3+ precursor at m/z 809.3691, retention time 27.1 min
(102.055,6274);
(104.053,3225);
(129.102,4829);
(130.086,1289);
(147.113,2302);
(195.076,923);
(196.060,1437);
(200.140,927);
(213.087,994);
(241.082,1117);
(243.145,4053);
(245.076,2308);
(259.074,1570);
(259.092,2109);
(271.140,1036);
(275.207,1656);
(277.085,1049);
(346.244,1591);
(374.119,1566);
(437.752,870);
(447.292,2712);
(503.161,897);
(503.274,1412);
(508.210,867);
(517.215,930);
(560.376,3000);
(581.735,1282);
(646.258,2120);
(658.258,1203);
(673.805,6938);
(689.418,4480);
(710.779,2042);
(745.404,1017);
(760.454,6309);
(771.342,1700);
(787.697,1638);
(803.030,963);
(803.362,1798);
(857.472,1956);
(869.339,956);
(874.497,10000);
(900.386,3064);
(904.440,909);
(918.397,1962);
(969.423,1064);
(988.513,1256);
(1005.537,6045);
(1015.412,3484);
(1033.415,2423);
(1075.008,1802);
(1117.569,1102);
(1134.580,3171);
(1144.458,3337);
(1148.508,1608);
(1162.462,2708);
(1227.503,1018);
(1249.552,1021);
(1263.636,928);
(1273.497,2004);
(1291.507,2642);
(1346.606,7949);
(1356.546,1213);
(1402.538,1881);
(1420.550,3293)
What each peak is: 147.113 (y1); 275.207 (y2); 346.244 (y3); 447.292 (y4); 560.376 (y5); 689.418 (y6); 760.454 (y7); 874.497 (y8); 437.752 (y8++); 1005.537 (y9); 503.274 (y9++); 1134.580 (y10); 1075.008 (y18++); 277.085 (b2); 918.397 (b7); 1033.415 (b8); 517.215 (b8++); 1162.462 (b9); 581.735 (b9++); 1291.507 (b10); 646.258 (b10++); 1420.550 (b11); 710.779 (b11++); 129.102 (y1-H2O); 130.086 (y1-NH3); 857.472 (y8-NH3); 988.513 (y9-NH3); 213.087 (b2-CH4SO); 259.074 (b2-H2O); 658.258 (b5-H2O); 771.342 (b6-H2O); 900.386 (b7-H2O); 969.423 (b8-CH4SO); 1015.412 (b8-H2O); 508.210 (b8-H2O++); 1144.458 (b9-H2O); 1227.503 (b10-CH4SO); 1273.497 (b10-H2O); 1356.546 (b11-CH4SO); 1402.538 (b11-H2O); 102.055 (a1); 787.697 (p-CH4SO+++); 803.030 (p-H2O+++); 803.362 (p-NH3+++); 200.140 (int. AK); 241.082 (int. EE-H2O); 245.076 (int. ED); 259.092 (int. EE); 374.119 (int. EDE); 503.161 (int. EDEE); 104.053 (imm M)
Candidate sequences: {"EM(ox)NERLEDEEEMNAELTAKK picked at isotope +1": "99%"}
Elemental formula: C97H161N27O41S2
Calculated monoisotopic mass: 2424.0785 Da
Intensity explained: 80%
Backbone bonds with an ion: 14 of 19
Order not fixed by the main ion series: E1-M2, N3-E7

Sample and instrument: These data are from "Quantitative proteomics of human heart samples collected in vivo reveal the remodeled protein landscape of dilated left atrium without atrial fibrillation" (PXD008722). organism=Homo sapiens. The protease here was trypsin. Tandem mass spectra were obtained on Q Exactive by means of HCD fragmentation.